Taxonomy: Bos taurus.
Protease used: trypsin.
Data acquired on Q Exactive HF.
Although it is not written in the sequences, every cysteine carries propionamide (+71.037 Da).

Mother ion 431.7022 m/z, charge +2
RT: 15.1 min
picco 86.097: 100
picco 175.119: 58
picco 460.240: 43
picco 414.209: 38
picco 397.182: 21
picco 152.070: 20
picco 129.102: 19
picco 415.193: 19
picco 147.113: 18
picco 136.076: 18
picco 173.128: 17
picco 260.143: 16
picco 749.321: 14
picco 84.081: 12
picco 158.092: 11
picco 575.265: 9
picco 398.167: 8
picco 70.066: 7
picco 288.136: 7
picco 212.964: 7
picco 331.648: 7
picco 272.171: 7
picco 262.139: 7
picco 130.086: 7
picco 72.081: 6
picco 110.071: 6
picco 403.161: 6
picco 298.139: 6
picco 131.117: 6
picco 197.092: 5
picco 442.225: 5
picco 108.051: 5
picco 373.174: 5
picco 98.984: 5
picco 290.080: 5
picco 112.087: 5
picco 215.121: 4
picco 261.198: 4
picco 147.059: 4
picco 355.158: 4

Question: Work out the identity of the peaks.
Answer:
70.07 imm(P)
84.08 imm(K-17)
86.10 imm(L/I)
129.10 y1-18
130.09 y1-17
147.11 y1
260.14 a2
288.14 b2
290.08 int CD
403.16 b3
442.23 y4-18
460.24 y4
575.27 y5
749.32 y6

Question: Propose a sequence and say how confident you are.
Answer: LCDPSEK
Reliability: 0.95